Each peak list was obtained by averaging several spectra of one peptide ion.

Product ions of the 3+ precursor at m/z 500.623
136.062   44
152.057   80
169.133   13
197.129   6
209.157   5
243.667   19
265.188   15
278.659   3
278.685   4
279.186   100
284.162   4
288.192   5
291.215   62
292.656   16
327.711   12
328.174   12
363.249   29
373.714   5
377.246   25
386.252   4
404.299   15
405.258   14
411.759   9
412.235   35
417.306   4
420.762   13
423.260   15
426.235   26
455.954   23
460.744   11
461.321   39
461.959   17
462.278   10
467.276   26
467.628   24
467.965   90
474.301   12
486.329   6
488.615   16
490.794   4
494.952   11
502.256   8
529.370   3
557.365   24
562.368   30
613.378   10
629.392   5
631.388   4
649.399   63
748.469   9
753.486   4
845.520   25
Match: (+144.10)-K(+144.10)S(+79.97)APVSTGIK(+144.10)
Match confidence: almost certain
Competing matches: none close
Theoretical neutral mass: 1498.8486 Da
Backbone bonds with an ion: 9 of 9
Order not shown by the fragments: none
Fragment annotation:
136.062   44 = n/a
152.057   80 = n/a
169.133   13 = int. PV-28
197.129   6 = int. PV
209.157   5 = b1^2+
243.667   19 = b2-98^2+
265.188   15 = n/a
278.659   3 = n/a
278.685   4 = n/a
279.186   100 = b3-98^2+
284.162   4 = int. PVS
288.192   5 = n/a
291.215   62 = y1
292.656   16 = b2^2+
327.711   12 = b4-98^2+
328.174   12 = b3^2+
363.249   29 = n/a
373.714   5 = n/a
377.246   25 = b5-98^2+
386.252   4 = n/a
404.299   15 = y2
405.258   14 = n/a
411.759   9 = n/a
412.235   35 = n/a
417.306   4 = b1
420.762   13 = b6-98^2+
423.260   15 = y7^2+
426.235   26 = b5^2+
455.954   23 = n/a
460.744   11 = b6-18^2+
461.321   39 = y3
461.959   17 = n/a
462.278   10 = n/a
467.276   26 = n/a
467.628   24 = n/a
467.965   90 = precursor-98^3+
474.301   12 = n/a
486.329   6 = b2-98
488.615   16 = n/a
490.794   4 = n/a
494.952   11 = precursor-17^3+
502.256   8 = n/a
529.370   3 = n/a
557.365   24 = b3-98
562.368   30 = y4
613.378   10 = n/a
629.392   5 = n/a
631.388   4 = y5-18
649.399   63 = y5
748.469   9 = y6
753.486   4 = b5-98
845.520   25 = y7

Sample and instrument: This sample is of Plasmodium falciparum origin. The data were collected using HCD fragmentation.